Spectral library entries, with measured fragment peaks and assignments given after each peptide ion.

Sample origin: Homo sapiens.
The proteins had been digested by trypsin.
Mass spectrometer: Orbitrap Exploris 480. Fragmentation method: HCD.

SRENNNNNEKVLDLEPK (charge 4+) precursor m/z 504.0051
```
294.181 , 100
129.102 , 93 = y(1)-H2O
244.165 , 88 = y(2)
299.061 , 74
211.144 , 52
416.037 , 42
358.213 , 35
149.045 , 35
147.113 , 33 = y(1)
167.056 , 29
228.485 , 29
120.081 , 25
228.453 , 24
281.051 , 24
487.226 , 22 = b(4)
415.034 , 22
471.800 , 21
486.298 , 20 = y(4)
175.119 , 19
714.410 , 19 = y(6)
601.329 , 19
183.150 , 18
842.417 , 17
471.290 , 17 = y(8)++
308.124 , 17
355.197 , 16 = y(3)-H2O
407.265 , 16
130.086 , 15 = y(1)-NH3
359.029 , 14
276.171 , 14
251.104 , 13
344.977 , 12
532.285 , 11
482.587 , 11
201.124 , 11
136.076 , 11
150.046 , 11
626.333 , 10
226.156 , 9 = y(2)-H2O
375.235 , 9
159.113 , 9
633.282 , 9
336.119 , 9
240.135 , 9
1072.441 , 8 = b(9)
376.230 , 8
239.096 , 8
495.073 , 8
514.758 , 8
813.472 , 8 = y(7)
646.338 , 8
505.755 , 7
866.443 , 7
582.265 , 7
227.113 , 7 = b(2)-NH3
221.085 , 7
168.055 , 6
641.827 , 6
244.194 , 6
421.707 , 6
473.263 , 6
155.082 , 6
690.346 , 6
433.721 , 6
```
Confidence: very high, 99%